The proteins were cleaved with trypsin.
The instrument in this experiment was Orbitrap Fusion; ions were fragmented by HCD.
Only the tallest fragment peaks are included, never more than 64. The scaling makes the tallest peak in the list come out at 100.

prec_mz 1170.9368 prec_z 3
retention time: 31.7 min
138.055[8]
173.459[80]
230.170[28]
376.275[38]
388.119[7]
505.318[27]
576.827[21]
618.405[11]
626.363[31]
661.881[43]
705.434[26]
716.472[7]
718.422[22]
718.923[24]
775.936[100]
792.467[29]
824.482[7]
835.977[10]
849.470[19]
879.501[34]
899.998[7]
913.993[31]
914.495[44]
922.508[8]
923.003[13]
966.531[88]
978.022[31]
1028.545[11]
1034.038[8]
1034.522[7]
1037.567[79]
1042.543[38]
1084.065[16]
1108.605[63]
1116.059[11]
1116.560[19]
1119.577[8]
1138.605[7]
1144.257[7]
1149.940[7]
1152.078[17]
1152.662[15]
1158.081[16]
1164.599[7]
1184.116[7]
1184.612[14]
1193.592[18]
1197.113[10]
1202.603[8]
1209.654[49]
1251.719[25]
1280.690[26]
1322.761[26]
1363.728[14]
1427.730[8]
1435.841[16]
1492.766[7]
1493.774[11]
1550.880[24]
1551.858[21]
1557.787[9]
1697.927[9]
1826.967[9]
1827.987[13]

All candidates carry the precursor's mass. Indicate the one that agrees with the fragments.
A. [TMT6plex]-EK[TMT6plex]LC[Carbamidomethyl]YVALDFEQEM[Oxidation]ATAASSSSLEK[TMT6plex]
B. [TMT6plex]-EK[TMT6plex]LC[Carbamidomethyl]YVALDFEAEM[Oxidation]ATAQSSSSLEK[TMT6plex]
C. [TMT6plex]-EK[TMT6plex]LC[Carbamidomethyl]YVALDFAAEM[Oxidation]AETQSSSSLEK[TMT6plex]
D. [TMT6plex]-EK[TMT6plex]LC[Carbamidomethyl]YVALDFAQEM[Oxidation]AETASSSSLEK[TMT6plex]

A
Match counts for b and y ions: 29 for A, 22 for B, 20 for C and 22 for D.

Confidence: near certain
Peaks accounted for: 376.275: y_1, 505.318: y_2, 618.405: y_3, 705.434: y_4, 792.467: y_5, 879.501: y_6, 966.531: y_7, 1037.567: y_8, 1108.605: y_9, 1209.654: y_10, 1280.690: y_11, 1427.730: y_12, 716.472: b_2, 576.827: b_5++, 1251.719: b_6, 626.363: b_6++, 1322.761: b_7, 661.881: b_7++, 1435.841: b_8, 718.422: b_8++, 1550.880: b_9, 775.936: b_9++, 1697.927: b_10, 849.470: b_10++, 1826.967: b_11, 913.993: b_11++, 978.022: b_12++, 1042.543: b_13++, 1116.059: b_14++, 1363.728: y_12-CH4SO, 1492.766: y_13-CH4SO, 1034.038: b_13-NH3++, 1193.592: b_16-NH3++, 230.170: intact tag, 718.923: b_8++ M+1, 914.495: b_11++ M+1, 1116.560: b_14++ M+1, 1493.774: y_13-CH4SO M+1